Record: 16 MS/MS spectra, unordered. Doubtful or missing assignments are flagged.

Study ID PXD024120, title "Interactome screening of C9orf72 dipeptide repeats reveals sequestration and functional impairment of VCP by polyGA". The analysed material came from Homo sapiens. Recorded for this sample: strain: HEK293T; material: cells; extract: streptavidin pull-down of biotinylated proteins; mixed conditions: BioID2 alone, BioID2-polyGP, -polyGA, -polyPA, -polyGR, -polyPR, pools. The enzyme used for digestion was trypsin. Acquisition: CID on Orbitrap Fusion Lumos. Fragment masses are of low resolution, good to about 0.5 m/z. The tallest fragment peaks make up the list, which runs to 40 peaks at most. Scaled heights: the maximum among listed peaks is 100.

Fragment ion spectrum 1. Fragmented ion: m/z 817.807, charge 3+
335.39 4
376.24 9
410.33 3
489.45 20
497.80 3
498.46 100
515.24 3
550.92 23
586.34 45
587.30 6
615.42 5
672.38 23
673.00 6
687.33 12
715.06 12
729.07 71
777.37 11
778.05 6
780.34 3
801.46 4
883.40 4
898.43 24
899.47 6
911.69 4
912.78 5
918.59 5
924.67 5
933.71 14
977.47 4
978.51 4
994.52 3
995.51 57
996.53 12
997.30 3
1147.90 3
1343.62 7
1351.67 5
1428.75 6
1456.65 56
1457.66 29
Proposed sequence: (tmt)-LRPELFDENLPPNTPLK(tmt) - 0.99
PTMs: a TMT 6/10/11-plex tag on the N-terminus and a TMT 6/10/11-plex tag on K17; Backbone bonds with an ion: 9 of 16; Observed mass: 2450.399 Da; Stretches of unproven order: L1-D7, P15-L16
Fragment assignments:
376.24,y1+
586.34,y3+
687.33,y4+
801.46,y5+
898.43,y6+
995.51,y7+
498.46,y7++
1351.67,y10+
550.92,b7++
615.42,b8++
1343.62,b9+
672.38,b9++
1456.65,b10+
729.07,b10++
777.37,b11++
883.40,b13++
933.71,b14++
489.45,y2+ or y7-H2O++
587.30,y3+ iso1
899.47,y6+ iso1
996.53,y7+ iso1
1457.66,b10+ iso1

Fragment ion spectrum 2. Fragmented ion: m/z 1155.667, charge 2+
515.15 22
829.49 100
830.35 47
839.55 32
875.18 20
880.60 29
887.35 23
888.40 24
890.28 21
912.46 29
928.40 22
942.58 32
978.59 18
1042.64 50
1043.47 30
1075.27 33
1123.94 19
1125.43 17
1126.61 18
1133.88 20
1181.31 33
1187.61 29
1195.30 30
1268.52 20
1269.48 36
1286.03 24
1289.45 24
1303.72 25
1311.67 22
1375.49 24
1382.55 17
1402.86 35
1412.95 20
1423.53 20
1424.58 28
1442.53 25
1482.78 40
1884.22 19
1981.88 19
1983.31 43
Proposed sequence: NLISPDLGVVFLNVPENLK(tmt) - 0.35
Observed mass: 2309.319 Da
Fragment assignments:
829.49,y5+
928.40,y6+
1042.64,y7+
1268.52,b12+
1382.55,b13+
830.35,y5+ iso1
1043.47,y7+ iso1

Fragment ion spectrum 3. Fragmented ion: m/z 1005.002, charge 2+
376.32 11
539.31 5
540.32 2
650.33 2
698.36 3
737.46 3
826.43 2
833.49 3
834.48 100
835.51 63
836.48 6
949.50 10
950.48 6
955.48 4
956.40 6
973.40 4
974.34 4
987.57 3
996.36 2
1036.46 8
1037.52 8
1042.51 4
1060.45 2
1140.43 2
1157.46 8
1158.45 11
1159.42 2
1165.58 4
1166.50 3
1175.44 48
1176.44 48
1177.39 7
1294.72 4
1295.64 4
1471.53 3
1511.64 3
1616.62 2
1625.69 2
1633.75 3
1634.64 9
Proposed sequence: VATLNSEEESDPPTYK(tmt) - 0.99
PTMs: a TMT 6/10/11-plex tag on K16; Backbone bonds with an ion: 8 of 15; Observed mass: 2007.989 Da; Stretches of unproven order: V1-E7, P13-T14
Fragment assignments:
376.32,y1+
539.31,y2+
737.46,y4+
834.48,y5+
949.50,y6+
1036.46,y7+
1165.58,y8+
1294.72,y9+
973.40,b9+
1060.45,b10+
1175.44,b11+
1633.75,b15+
698.36,b7-NH3+
826.43,b8-H2O+
956.40,b9-NH3+
1042.51,b10-H2O+
1157.46,b11-H2O+
1158.45,b11-NH3+
1616.62,b15-NH3+
835.51,y5+ iso1
950.48,y6+ iso1
1159.42,b11-NH3+ iso1
1166.50,y8+ iso1

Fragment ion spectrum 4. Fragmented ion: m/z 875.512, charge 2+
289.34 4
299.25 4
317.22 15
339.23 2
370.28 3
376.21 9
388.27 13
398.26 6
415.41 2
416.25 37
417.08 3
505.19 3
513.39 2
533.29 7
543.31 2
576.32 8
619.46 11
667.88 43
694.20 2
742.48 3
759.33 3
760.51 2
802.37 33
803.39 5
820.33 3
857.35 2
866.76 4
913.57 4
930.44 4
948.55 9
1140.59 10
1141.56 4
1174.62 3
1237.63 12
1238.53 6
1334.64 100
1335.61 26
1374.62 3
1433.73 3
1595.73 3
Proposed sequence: (tmt)-SVPPPIQPEAEK(tmt) - 0.99
PTMs: a TMT 6/10/11-plex tag on the N-terminus and a TMT 6/10/11-plex tag on K12; Backbone bonds with an ion: 9 of 11; Observed mass: 1749.009 Da; Stretches of unproven order: P5-I6, P8-E9
Fragment assignments:
376.21,y1+
505.19,y2+
576.32,y3+
802.37,y5+
1140.59,y8+
1237.63,y9+
619.46,y9++
1334.64,y10+
667.88,y10++
1433.73,y11+
317.22,b1+
416.25,b2+
820.33,b6+
948.55,b7+
1174.62,b9+
1374.62,b11+
913.57,y6-NH3+
398.26,b2-H2O+
388.27,a2+
417.08,b2+ iso1
803.39,y5+ iso1
1141.56,y8+ iso1
1238.53,y9+ iso1
1335.61,y10+ iso1

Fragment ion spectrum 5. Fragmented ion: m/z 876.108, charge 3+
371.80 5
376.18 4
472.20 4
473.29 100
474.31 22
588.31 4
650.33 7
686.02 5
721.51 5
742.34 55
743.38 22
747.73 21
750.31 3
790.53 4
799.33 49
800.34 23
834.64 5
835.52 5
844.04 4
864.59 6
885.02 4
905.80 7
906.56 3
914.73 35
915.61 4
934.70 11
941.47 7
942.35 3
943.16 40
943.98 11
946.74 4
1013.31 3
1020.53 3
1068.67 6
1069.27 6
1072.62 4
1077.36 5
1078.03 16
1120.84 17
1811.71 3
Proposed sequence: QEEPPPGPQRPDQSAAAAGPGDPK(tmt) - 0.90
PTMs: a TMT 6/10/11-plex tag on K24; Backbone bonds with an ion: 9 of 23; Observed mass: 2625.302 Da; Stretches of unproven order: Q1-E2, P4-G7, P8-A16, P20-G21
Fragment assignments:
376.18,y1+
473.29,y2+
588.31,y3+
742.34,y5+
371.80,y5++
799.33,y6+
941.47,y8+
946.74,y17++
1120.84,y21++
747.73,y21+++
790.53,y22+++
914.73,b18++
943.16,b19++
1077.36,b22++
934.70,b19-NH3++
1068.67,b22-H2O++
474.31,y2+ iso1
743.38,y5+ iso1
800.34,y6+ iso1

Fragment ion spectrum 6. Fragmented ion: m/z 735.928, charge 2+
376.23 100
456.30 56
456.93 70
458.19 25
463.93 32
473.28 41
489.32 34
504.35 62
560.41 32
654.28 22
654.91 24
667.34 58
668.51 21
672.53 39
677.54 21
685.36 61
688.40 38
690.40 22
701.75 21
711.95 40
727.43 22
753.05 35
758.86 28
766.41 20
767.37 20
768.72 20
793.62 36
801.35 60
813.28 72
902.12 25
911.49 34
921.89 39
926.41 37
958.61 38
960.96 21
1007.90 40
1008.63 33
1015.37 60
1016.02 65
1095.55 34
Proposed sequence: NQNEALLQAIK(tmt) - 0.99
PTMs: a TMT 6/10/11-plex tag on K11; Backbone bonds with an ion: 5 of 10; Observed mass: 1469.841 Da; Stretches of unproven order: N1-L6
Fragment assignments:
376.23,y1+
489.32,y2+
560.41,y3+
688.40,y4+
801.35,y5+
911.49,b8+
1095.55,b10+
766.41,b7-NH3+
458.19,a4+

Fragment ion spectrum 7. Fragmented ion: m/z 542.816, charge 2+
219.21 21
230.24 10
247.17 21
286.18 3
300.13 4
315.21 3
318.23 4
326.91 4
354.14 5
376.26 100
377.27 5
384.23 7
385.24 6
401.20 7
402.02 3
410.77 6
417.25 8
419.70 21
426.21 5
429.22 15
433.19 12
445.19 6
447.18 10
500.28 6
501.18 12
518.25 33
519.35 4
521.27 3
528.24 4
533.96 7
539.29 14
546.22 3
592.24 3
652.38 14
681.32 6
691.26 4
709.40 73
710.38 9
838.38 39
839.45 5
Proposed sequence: FVEGLYK(tmt) - 0.98
PTMs: a TMT 6/10/11-plex tag on K7; Backbone bonds with an ion: 5 of 6; Observed mass: 1083.617 Da; Stretches of unproven order: F1-V2
Fragment assignments:
376.26,y1+
539.29,y2+
652.38,y3+
709.40,y4+
838.38,y5+
419.70,y5++
247.17,b2+
433.19,b4+
546.22,b5+
521.27,y2-H2O+
528.24,b5-H2O+
691.26,b6-H2O+
219.21,a2+
518.25,a5+
681.32,a6+
533.96,p-H2O++
377.27,y1+ iso1
710.38,y4+ iso1
839.45,y5+ iso1

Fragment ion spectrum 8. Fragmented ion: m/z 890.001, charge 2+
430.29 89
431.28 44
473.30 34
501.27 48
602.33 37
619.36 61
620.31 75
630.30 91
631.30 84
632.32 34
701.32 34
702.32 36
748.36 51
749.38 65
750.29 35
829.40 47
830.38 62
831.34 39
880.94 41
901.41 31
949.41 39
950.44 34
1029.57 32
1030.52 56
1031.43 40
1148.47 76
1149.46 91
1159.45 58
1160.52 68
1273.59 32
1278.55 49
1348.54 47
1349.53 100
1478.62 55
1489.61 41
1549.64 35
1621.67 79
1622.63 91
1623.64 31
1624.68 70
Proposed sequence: (tmt)-VSGEFTDLVPEK(tmt) - 0.35
Observed mass: 1777.987 Da
Fragment assignments:
701.32,y4+
1030.52,y7+
473.30,b3+
749.38,b5+
602.33,y3+ or b4+
880.94,p-H2O++
750.29,b5+ iso1
1031.43,y7+ iso1

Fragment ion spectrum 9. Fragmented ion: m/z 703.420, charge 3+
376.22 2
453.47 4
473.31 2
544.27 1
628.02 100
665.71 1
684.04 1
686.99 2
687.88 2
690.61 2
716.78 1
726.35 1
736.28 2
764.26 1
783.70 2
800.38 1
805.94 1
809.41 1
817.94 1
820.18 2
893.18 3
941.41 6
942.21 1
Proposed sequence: NLPPSGAVPVTGIPPHVVK(tmt) - 0.80
Observed mass: 2107.238 Da
Fragment assignments:
453.47,y6++
941.41,y17++
628.02,y17+++
690.61,b15-H2O++

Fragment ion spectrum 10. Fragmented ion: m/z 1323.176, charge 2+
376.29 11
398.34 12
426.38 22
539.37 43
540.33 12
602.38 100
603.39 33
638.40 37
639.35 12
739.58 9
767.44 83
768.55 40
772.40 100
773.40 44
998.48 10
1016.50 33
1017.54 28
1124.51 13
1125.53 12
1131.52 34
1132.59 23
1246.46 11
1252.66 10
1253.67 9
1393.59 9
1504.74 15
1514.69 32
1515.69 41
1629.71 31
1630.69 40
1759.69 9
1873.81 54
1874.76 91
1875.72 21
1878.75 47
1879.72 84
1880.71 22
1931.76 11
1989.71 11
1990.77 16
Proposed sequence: (tmt)-PVIVEPMEQFDDEDGLPEK(tmt) - 0.99
PTMs: a TMT 6/10/11-plex tag on the N-terminus and a TMT 6/10/11-plex tag on K19; Backbone bonds with an ion: 12 of 18; Observed mass: 2644.337 Da; Stretches of unproven order: P1-V2, P6-E8, E13-D14, G15-L16, P17-E18
Fragment assignments:
376.29,y1+
602.38,y3+
772.40,y5+
1016.50,y7+
1131.52,y8+
1246.46,y9+
1393.59,y10+
1878.75,y14+
426.38,b2+
539.37,b3+
638.40,b4+
767.44,b5+
1124.51,b8+
1252.66,b9+
1514.69,b11+
1629.71,b12+
1873.81,b14+
998.48,y7-H2O+
1504.74,y11-NH3+
1990.77,y15-NH3+
398.34,a2+
739.58,a5+
540.33,b3+ iso1
603.39,y3+ iso1
639.35,b4+ iso1
768.55,b5+ iso1
773.40,y5+ iso1
1132.59,y8+ iso1
1253.67,b9+ iso1

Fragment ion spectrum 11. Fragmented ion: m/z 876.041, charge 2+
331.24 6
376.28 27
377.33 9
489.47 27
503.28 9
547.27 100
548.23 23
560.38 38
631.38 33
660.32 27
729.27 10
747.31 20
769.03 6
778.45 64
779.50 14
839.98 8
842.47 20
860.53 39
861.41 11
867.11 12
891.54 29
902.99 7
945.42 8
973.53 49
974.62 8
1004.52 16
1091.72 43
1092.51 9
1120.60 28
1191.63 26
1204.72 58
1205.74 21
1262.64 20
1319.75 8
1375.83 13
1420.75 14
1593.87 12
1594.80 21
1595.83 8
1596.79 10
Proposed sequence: (tmt)-TTDISLIFAALK(tmt) - 0.99
PTMs: a TMT 6/10/11-plex tag on the N-terminus and a TMT 6/10/11-plex tag on K12; Backbone bonds with an ion: 11 of 11; Observed mass: 1750.067 Da; Stretches of unproven order: none
Fragment assignments:
376.28,y1+
489.47,y2+
560.38,y3+
631.38,y4+
778.45,y5+
891.54,y6+
1004.52,y7+
503.28,y7++
1091.72,y8+
1204.72,y9+
1319.75,y10+
1420.75,y11+
331.24,b1+
547.27,b3+
660.32,b4+
747.31,b5+
860.53,b6+
973.53,b7+
1120.60,b8+
1191.63,b9+
1262.64,b10+
1375.83,b11+
729.27,b5-H2O+
842.47,b6-H2O+
867.11,p-H2O++
377.33,y1+ iso1
548.23,b3+ iso1
779.50,y5+ iso1
861.41,b6+ iso1
974.62,b7+ iso1
1205.74,y9+ iso1

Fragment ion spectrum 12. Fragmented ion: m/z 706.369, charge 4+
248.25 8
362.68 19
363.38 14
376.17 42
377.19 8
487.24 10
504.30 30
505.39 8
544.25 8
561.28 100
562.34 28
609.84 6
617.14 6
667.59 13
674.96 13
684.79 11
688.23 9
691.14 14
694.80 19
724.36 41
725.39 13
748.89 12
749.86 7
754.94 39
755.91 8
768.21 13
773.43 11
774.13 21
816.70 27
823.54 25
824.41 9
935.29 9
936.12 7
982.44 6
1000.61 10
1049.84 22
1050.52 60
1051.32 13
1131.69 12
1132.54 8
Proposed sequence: NSSYVHGGLDSNGK(tmt)PADAVYGQK(tmt) - 0.90
PTMs: a TMT 6/10/11-plex tag on K14 and a TMT 6/10/11-plex tag on K23; Backbone bonds with an ion: 6 of 22; Observed mass: 2821.447 Da; Stretches of unproven order: N1-H6, G7-A18
Fragment assignments:
376.17,y1+
504.30,y2+
561.28,y3+
724.36,y4+
362.68,y4++
688.23,b6+
1000.61,b18++
667.59,b18+++
1050.52,b19++
1131.69,b20++
754.94,b20+++
816.70,b22+++
487.24,y2-NH3+
544.25,y3-NH3+
823.54,b14++ or y5+
377.19,y1+ iso1
505.39,y2+ iso1
562.34,y3+ iso1
725.39,y4+ iso1

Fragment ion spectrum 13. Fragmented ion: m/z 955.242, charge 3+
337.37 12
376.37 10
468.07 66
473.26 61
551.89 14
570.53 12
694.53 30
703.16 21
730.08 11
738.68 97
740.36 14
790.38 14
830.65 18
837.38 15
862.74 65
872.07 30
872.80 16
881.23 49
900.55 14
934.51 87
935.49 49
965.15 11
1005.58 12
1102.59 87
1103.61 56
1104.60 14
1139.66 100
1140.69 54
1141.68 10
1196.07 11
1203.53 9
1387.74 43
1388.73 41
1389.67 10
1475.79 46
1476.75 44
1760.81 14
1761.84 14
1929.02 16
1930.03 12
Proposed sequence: (tmt)-LK(tmt)AEPAAPPAAPSTPAPPPAVPK(tmt) at M+1 - 0.99
PTMs: a TMT 6/10/11-plex tag on the N-terminus, a TMT 6/10/11-plex tag on K2 and a TMT 6/10/11-plex tag on K23; Backbone bonds with an ion: 12 of 22; Observed mass: 2862.704 Da (M+1 peak); Stretches of unproven order: L1-E4, P5-A7, P8-A10, P12-S13, P19-V21
Fragment assignments:
376.37,y1+
473.26,y2+
740.36,y5+
837.38,y6+
934.51,y7+
1005.58,y8+
1102.59,y9+
551.89,y9++
1203.53,y10+
1387.74,y12+
694.53,y12++
730.08,y13++
862.74,y16++
900.55,b4+
1139.66,b7+
570.53,b7++
703.16,b10++
1475.79,b11+
738.68,b11++
830.65,b13++
1760.81,b14+
881.23,b14++
1929.02,b16+
965.15,b16++
1196.07,b21++
872.07,b14-H2O++
935.49,y7+ iso1
1103.61,y9+ iso1
1140.69,b7+ iso1
1388.73,y12+ iso1
1476.75,b11+ iso1
1761.84,b14+ iso1
1930.03,b16+ iso1

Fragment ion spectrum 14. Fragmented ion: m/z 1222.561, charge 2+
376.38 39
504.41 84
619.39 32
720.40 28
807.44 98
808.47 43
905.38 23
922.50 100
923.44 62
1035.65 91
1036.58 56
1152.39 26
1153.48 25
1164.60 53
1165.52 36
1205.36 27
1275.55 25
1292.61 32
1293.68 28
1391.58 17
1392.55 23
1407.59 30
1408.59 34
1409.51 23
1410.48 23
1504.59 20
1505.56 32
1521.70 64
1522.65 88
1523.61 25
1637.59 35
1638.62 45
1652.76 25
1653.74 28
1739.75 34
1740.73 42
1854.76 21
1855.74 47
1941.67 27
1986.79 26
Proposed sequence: LMTIMDSMNDQELDSTDGAK(tmt) - 0.99
PTMs: a TMT 6/10/11-plex tag on K20; Backbone bonds with an ion: 14 of 19; Observed mass: 2443.107 Da; Stretches of unproven order: L1-M5, G18-A19
Fragment assignments:
376.38,y1+
504.41,y3+
619.39,y4+
720.40,y5+
807.44,y6+
922.50,y7+
1035.65,y8+
1164.60,y9+
1292.61,y10+
1407.59,y11+
1521.70,y12+
1652.76,y13+
1739.75,y14+
1854.76,y15+
1152.39,b10+
1522.65,b13+
1637.59,b14+
1275.55,y10-NH3+
905.38,b8-H2O+
1391.58,b12-H2O+
1392.55,b12-NH3+
1504.59,b13-H2O+
808.47,y6+ iso1
1036.58,y8+ iso1
1165.52,y9+ iso1
1293.68,y10+ iso1
1523.61,b13+ iso1
1653.74,y13+ iso1
1740.73,y14+ iso1

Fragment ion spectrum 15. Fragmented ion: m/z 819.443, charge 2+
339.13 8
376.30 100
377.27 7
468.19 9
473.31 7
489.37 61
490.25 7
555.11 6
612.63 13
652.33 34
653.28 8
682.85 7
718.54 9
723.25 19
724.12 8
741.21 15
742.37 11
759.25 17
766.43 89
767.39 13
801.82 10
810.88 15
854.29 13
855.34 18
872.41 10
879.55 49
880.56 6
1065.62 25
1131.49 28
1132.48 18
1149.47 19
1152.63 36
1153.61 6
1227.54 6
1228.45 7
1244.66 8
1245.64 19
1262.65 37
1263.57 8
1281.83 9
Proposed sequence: ENLESWLNYLK(tmt) - 0.99
PTMs: a TMT 6/10/11-plex tag on K11; Backbone bonds with an ion: 8 of 10; Observed mass: 1636.871 Da; Stretches of unproven order: E1-L3
Fragment assignments:
376.30,y1+
489.37,y2+
652.33,y3+
766.43,y4+
879.55,y5+
1065.62,y6+
1152.63,y7+
1281.83,y8+
759.25,b6+
872.41,b7+
1149.47,b9+
1262.65,b10+
339.13,b3-H2O+
468.19,b4-H2O+
555.11,b5-H2O+
855.34,b7-NH3+
1131.49,b9-H2O+
1244.66,b10-H2O+
1245.64,b10-NH3+
377.27,y1+ iso1
490.25,y2+ iso1
653.28,y3+ iso1
767.39,y4+ iso1
880.56,y5+ iso1
1153.61,y7+ iso1
1263.57,b10+ iso1

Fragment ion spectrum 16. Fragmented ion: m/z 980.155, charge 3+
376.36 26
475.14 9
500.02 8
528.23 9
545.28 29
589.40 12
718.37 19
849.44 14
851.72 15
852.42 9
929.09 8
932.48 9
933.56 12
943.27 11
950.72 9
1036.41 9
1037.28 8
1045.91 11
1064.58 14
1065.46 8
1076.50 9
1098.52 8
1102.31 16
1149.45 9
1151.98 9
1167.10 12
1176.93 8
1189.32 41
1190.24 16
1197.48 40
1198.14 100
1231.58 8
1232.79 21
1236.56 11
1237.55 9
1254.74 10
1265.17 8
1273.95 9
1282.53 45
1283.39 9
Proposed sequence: DGQMLPGEDEPLHALVTANTMENVK(tmt) - 0.99
PTMs: a TMT 6/10/11-plex tag on K25; Backbone bonds with an ion: 11 of 24; Observed mass: 2937.443 Da; Stretches of unproven order: D1-L5, G7-D9, E10-V16, T17-A18
Fragment assignments:
376.36,y1+
475.14,y2+
589.40,y3+
718.37,y4+
849.44,y5+
950.72,y6+
1064.58,y7+
1236.56,y9+
1149.45,y19++
1197.48,y20++
545.28,b5+
943.27,b9+
851.72,b16++
1045.91,b20++
1232.79,b23++
932.48,y6-H2O+
528.23,b5-NH3+
929.09,b18-H2O++
1282.53,b12+ or b24++
1065.46,y7+ iso1
1237.55,y9+ iso1